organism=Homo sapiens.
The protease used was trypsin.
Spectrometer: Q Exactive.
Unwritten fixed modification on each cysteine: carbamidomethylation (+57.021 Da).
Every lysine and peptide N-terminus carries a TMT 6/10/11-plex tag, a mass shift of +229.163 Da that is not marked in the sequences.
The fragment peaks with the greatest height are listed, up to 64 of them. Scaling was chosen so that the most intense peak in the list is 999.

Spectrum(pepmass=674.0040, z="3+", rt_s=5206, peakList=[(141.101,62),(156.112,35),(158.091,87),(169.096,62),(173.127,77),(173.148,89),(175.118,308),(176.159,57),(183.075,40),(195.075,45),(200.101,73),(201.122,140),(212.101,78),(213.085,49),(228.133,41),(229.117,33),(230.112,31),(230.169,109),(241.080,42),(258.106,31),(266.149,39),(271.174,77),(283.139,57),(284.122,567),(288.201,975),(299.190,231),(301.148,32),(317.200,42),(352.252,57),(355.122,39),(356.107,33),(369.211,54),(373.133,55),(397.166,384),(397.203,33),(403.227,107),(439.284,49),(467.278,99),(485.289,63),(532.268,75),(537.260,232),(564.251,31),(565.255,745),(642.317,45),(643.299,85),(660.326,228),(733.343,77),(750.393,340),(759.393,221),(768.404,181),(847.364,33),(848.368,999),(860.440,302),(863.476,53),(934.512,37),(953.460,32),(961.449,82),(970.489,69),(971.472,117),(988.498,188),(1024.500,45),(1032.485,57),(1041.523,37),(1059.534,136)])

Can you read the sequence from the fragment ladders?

The precursor's neutral mass is 2018.990 Da, given m/z 674.0040 and charge 3+.

The y ladder begins at 19.018 (water plus a proton) and is read from the C-terminus:
y1 175.118: +156.100 = R
y2 288.201: +113.083 = L/I
y3 403.227: +115.026 = D
y4 532.268: +129.041 = E
y5 660.326: +128.058 = Q
y6 759.393: +99.067 = V
y7 860.440: +101.047 = T
y8 988.498: +128.058 = Q
y9 1059.534: +71.036 = A
From the last y ion to the intact peptide (MH+): 960.46 = an unassigned stretch

b ladder (N-terminus first), start = proton (1.007):
b1 397.166: +396.159 = S(+79.97) with the terminal +229.16
b3 565.255: +168.089 = perhaps A + P (order unknown)
b5 733.343: +168.088 = perhaps A + P (order unknown)
b6 848.368: +115.025 = D
b7 961.449: +113.081 = L/I
b8 1032.485: +71.036 = A

Sequence with mass gaps: S(+79.97)<gap 168.089><gap 168.088>DLAQTVQEDLR. I and L are not distinguished.

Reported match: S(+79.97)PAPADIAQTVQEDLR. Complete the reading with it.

168.089 Da is PA, whose residues add up to 168.090.
168.088 Da is PA, whose residues add up to 168.090.
The peptide's calculated mass is 2018.988 Da.

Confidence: 99%
Assigned peaks: 175.118 y1 | 288.201 y2 | 403.227 y3 | 532.268 y4 | 660.326 y5 | 759.393 y6 | 860.440 y7 | 988.498 y8 | 1059.534 y9 | 397.166 b1 | 565.255 b3 | 733.343 b5 | 848.368 b6 | 961.449 b7 | 1032.485 b8 | 158.091 y1-NH3 | 271.174 y2-NH3 | 642.317 y5-H2O | 643.299 y5-NH3 | 970.489 y8-H2O | 971.472 y8-NH3 | 1041.523 y9-H2O | 467.278 b3-H3PO4 | 750.393 b6-H3PO4 | 863.476 b7-H3PO4 | 934.512 b8-H3PO4 | 537.260 a3 | 141.101 PA-CO internal | 169.096 PA internal | 173.127 TV-CO internal | 200.101 AQ internal | 201.122 TV internal | 212.101 QT-H2O internal | 228.133 VQ internal | 229.117 DI internal | 230.112 QT internal | 258.106 QE internal | 266.149 PAP internal | 283.139 AQT-H2O internal | 284.122 PAD internal | 301.148 AQT internal | 355.122 QED-H2O internal | 373.133 QED internal | 397.203 PADI internal | 230.169 whole tag